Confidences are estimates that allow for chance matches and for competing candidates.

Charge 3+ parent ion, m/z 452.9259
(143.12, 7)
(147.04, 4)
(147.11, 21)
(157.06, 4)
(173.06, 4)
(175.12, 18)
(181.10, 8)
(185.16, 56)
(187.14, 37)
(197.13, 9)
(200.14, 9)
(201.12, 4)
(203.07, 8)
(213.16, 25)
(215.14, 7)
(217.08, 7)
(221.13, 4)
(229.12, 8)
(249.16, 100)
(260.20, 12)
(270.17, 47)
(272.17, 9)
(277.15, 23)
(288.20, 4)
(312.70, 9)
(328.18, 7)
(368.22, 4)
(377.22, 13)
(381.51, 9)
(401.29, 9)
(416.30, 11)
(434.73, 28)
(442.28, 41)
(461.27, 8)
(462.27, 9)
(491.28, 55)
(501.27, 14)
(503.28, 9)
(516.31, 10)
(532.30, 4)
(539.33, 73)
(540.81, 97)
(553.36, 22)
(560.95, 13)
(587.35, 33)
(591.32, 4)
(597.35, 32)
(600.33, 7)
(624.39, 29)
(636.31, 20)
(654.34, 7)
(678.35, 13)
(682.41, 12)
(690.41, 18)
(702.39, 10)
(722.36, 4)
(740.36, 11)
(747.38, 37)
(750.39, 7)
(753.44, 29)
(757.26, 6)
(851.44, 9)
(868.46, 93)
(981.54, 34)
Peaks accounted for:
147.11 → y1
260.20 → y2
416.30 → y3
553.36 → y4
624.39 → y5
312.70 → y5++
753.44 → y6
377.22 → y6++
868.46 → y7
434.73 → y7++
981.54 → y8
491.28 → y8++
540.81 → y9++
597.35 → y10++
277.15 → b2
200.14 → y3-NH3++
368.22 → y6-H2O++
851.44 → y7-NH3
249.16 → a2
185.16 → int LV-CO
201.12 → int ID-CO
213.16 → int LV
229.12 → int ID
328.18 → int VID
Ranked matches: {"YLVIDEAHRIK": "99%"}
Modifications: none; Precursor error: -0.2 ppm; Share of listed intensity explained: 56%; Neutral mass: 1355.756 Da; Order taken from the database: none

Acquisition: Source species: Homo sapiens. Conditions of this sample: strain: NB4; material: cells; medium: RPMI-1640; method: label-free nanoLC-MS/MS, Q Exactive, Top10 HCD. Proteolysis was carried out with trypsin. Fragmented by HCD.